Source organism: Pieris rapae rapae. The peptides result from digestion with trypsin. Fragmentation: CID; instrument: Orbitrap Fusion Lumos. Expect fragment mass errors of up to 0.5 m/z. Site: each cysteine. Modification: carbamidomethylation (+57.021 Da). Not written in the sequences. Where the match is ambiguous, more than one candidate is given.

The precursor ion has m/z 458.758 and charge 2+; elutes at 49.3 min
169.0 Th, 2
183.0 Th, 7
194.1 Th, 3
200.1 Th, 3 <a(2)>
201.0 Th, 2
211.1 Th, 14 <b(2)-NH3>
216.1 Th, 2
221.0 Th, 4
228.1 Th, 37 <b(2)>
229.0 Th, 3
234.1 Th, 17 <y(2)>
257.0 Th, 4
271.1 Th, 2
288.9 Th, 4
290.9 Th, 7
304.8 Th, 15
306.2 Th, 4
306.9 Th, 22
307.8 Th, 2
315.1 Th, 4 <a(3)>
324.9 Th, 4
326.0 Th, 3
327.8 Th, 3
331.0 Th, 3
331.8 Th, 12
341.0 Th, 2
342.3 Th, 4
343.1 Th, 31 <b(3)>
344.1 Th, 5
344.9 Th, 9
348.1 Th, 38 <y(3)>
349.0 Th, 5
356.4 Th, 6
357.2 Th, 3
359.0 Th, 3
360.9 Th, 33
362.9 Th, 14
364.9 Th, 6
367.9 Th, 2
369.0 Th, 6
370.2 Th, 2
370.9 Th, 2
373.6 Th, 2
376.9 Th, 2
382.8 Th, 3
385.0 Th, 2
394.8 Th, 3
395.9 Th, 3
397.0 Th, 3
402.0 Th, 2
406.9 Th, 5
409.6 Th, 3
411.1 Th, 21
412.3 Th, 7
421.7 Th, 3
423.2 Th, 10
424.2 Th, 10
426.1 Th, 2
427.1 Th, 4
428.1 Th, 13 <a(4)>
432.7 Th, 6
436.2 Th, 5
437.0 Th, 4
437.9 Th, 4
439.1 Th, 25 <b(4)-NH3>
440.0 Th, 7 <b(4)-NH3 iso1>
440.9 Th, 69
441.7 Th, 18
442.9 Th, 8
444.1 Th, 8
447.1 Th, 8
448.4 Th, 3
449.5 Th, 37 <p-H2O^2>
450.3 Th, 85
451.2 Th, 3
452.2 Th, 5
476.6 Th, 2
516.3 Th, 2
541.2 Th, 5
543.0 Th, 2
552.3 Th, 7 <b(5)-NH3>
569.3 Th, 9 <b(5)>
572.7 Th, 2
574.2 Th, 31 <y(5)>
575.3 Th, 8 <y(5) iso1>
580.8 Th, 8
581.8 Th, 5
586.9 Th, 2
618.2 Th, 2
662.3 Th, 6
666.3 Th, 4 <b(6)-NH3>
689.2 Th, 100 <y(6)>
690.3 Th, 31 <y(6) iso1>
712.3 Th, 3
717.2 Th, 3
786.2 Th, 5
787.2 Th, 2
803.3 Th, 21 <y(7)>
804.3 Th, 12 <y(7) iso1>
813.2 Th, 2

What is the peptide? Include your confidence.
LNDLLNSK
Estimated confidence: 0.98

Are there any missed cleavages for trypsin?
Count: 0.

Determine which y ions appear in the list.
y2, y3, y5, y6 and y7.

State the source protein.
Uncharacterized protein (PIBRA_LOCUS3410, A0A9P0T8N8, Pieris brassicae), residues 142 to 149 (shared; other genes: 2).

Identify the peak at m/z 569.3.
m/z 569.3 is identified as b(5), representing the first 5 residues (LNDLL), charge 1+.